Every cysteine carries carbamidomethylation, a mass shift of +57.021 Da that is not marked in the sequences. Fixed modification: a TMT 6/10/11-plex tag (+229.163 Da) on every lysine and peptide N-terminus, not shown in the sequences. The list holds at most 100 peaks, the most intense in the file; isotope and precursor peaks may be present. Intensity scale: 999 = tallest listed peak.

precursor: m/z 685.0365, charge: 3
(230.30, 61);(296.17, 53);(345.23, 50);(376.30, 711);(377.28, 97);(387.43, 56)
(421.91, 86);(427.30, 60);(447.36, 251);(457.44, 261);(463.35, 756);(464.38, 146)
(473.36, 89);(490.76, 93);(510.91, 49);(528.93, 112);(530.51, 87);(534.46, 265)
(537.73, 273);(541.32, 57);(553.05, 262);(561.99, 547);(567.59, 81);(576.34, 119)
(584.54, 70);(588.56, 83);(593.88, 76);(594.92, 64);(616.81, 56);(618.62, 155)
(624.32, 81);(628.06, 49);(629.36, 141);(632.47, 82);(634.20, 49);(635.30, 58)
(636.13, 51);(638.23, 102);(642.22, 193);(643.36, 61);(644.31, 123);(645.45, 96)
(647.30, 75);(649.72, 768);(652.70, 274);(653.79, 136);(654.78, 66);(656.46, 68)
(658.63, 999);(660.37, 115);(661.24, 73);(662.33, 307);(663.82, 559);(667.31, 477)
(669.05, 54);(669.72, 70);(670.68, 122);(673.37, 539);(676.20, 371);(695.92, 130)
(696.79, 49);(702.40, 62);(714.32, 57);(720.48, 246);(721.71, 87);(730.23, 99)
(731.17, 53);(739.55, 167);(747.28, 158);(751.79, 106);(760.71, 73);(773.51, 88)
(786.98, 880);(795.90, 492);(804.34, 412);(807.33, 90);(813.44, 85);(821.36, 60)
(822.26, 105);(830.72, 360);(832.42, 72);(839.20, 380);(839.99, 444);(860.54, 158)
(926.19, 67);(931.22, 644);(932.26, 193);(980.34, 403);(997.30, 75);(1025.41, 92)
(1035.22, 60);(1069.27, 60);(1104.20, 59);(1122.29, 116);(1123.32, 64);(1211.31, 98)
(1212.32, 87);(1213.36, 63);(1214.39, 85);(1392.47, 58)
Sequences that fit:
- SSPSNASAPGTFGSLSK (almost certain, 99%)
Elemental formula: C83[13C]8H147N21[15N]2O30; Calculated mass: 2052.0893 Da; Share of listed intensity explained: 43%; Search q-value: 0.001; Source protein: Ankyrin repeat and SAM domain-containing protein 4B (ANKS4B, Q8N8V4); Protein positions: 183-199; Precursor neutral mass: 2052.088 Da
Annotation: {"658.63": "b12-H2O 2+", "786.98": "b15-H2O 2+", "463.35": "y2", "376.30": "y1", "561.99": "y9 2+", "795.90": "b15 2+", "667.31": "b12 2+", "839.20": "b16 2+", "676.20": "y12 2+", "830.72": "b16-H2O 2+", "534.46": "b10-H2O 2+", "457.44": "b8-H2O 2+", "720.48": "y5", "739.55": "b14 2+", "860.54": "b7", "464.38": "y2 13C", "695.92": "b13 2+", "576.34": "y3", "377.28": "y1 13C", "473.36": "a3", "773.51": "b6", "593.88": "b11 2+", "832.42": "a7", "702.40": "b5"}

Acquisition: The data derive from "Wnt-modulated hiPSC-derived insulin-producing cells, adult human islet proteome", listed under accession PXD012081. In terms of species, the sample is from Homo sapiens. Recorded for this sample: run type: fraction series; material: hiPSC-derived pancreatic endocrine cells and adult pancreatic islets (mixed in TMT pool); extract: basic pH reversed-phase peptide fraction. Peptides were produced with trypsin as the protease. The instrument was Orbitrap Fusion, and the fragmentation method was CID. The fragment scans are low resolution (about ±0.5 m/z).